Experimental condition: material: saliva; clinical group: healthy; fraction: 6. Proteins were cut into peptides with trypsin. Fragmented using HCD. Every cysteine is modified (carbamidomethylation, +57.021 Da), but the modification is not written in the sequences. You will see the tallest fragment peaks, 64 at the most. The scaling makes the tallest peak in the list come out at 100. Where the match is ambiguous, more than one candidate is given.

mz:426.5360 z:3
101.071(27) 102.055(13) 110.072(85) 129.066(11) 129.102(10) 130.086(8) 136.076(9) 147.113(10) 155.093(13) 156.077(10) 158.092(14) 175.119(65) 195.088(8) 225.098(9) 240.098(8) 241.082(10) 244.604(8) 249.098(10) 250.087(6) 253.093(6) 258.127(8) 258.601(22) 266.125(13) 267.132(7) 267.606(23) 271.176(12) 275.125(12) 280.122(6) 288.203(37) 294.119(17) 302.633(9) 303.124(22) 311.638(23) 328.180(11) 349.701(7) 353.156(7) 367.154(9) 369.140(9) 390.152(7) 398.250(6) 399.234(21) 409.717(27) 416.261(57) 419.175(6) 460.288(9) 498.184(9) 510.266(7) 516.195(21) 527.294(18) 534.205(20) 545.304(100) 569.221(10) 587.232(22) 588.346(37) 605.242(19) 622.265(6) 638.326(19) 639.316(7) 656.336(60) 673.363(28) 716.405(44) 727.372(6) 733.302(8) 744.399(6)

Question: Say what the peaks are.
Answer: 175.119 (y1 +R), 288.203 (y2 +L), 416.261 (y3 +Q), 545.304 (y4 +E), 673.363 (y5 +Q), 744.399 (y6 +A), 253.093 (b2 +N(+0.98)H), 390.152 (b3 +H), 534.205 (b5 +GS), 267.606 (b5++), 605.242 (b6 +A), 303.124 (b6++), 733.302 (b7 +Q), 367.154 (b7++), 158.092 (y1-NH3), 271.176 (y2-NH3), 398.250 (y3-H2O), 399.234 (y3-NH3), 527.294 (y4-H2O), 656.336 (y5-NH3), 328.180 (y5-H2O++), 727.372 (y6-NH3), 516.195 (b5-H2O), 258.601 (b5-H2O++), 587.232 (b6-H2O), 294.119 (b6-H2O++), 225.098 (a2), 195.088 (int HG), 275.125 (int HH), 353.156 (int HGSA), 419.175 (int HHGS), 101.071 (imm(Q)), 102.055 (imm(E)), 110.072 (imm(H))

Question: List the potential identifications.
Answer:
1. N(+0.98)HHGSAQEQLR - 99%